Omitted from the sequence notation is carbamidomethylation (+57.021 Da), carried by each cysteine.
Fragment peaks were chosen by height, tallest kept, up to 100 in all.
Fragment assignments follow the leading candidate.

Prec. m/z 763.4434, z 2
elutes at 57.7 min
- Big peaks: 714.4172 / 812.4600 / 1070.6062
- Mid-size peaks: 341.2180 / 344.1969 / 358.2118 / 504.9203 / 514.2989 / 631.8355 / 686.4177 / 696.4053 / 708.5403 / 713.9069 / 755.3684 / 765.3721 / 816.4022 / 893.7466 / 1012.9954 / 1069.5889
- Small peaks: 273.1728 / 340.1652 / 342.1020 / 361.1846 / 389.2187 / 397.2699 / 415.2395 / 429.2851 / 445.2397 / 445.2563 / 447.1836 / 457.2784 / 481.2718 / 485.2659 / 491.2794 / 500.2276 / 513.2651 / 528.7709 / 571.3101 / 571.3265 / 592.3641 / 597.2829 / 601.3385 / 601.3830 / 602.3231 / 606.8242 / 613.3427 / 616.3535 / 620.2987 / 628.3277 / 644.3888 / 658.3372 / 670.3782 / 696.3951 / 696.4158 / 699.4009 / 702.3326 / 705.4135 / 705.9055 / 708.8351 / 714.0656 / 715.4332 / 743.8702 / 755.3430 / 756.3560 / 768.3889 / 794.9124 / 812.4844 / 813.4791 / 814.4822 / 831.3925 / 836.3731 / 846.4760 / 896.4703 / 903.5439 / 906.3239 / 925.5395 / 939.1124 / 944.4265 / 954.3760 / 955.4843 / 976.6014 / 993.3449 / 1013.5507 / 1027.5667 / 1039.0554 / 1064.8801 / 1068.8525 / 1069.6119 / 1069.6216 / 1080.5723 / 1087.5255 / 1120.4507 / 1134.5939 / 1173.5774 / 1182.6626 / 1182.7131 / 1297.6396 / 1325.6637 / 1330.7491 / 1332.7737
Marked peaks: {"602.3231": "y5", "812.4600": "y7", "925.5395": "y8", "1069.5889": "y10", "1182.6626": "y11", "713.9069": "y13^2", "344.1969": "b3", "457.2784": "b4", "514.2989": "b5", "601.3385": "b6", "714.4172": "b7", "696.4053": "b7-H2O", "429.2851": "a4", "686.4177": "a7", "358.2118": "internal PFL"}
Candidates:
#1 VPFLGSIPIEQGIR - 0.99
Precursor mass error: +3.8 ppm | Backbone bonds with an ion: 7 of 13 | Measured neutral mass: 1524.872 Da | Order taken from the database: P2-F3, P8-I9, E10-R14

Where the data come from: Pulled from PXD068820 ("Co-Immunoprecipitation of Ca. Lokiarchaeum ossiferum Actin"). Sample organism: Candidatus Lokiarchaeum ossiferum. The sample: material: formaldehyde-crosslinked cell lysate; treatment: IgG beads (control); extract: immunoprecipitation, on-bead digest. The sample was digested using trypsin. Recorded on timsTOF HT.